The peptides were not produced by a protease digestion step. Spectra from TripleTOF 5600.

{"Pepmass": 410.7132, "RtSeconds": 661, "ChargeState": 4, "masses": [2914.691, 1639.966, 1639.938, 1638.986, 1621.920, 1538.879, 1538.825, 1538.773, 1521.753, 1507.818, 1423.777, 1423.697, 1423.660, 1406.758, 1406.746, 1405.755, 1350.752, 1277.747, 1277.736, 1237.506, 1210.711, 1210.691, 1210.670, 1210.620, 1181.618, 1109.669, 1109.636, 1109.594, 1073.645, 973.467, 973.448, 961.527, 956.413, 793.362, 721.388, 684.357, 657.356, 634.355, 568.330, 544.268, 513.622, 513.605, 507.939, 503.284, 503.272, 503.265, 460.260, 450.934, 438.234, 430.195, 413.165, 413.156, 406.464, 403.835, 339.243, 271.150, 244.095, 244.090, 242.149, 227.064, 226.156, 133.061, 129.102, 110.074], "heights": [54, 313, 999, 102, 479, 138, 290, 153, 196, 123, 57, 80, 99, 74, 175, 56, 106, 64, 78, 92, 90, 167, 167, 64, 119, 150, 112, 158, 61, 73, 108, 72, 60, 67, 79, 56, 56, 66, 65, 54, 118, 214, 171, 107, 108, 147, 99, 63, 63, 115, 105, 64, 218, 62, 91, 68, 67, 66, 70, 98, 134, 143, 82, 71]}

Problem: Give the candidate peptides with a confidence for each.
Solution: TPKIQVYSRHPAEN
Chance of being right: 99%

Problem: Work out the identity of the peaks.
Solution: 110.07 (H immonium); 133.06 (y1); 244.10 (y2-H2O); 339.24 (int(PKI)); 406.46 (p-NH3(4+)); 413.17 (y4-NH3); 430.20 (y4); 460.26 (b12(3+)); 503.27 (b13(3+)); 513.61 (y13(3+)); 544.27 (int(YSRH)); 568.33 (b5); 657.36 (y11(2+)); 721.39 (y12(2+)); 793.36 (y7-NH3); 956.41 (y8-NH3); 973.45 (y8); 1073.65 (b9); 1210.67 (b10); 1423.78 (y12-H2O); 1507.82 (b13); 1521.75 (y13-NH3); 1538.83 (y13)

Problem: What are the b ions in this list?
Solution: b5, b9, b10, b12 and b13.

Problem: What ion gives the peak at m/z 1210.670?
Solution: m/z 1210.670 is due to b10, that is, the first 10 residues (TPKIQVYSRH), charge 1+.

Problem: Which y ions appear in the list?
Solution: y1, y4, y8, y11, y12 and y13.

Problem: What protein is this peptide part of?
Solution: Beta-2-microglobulin (B2M, P61769), residues 24 to 37.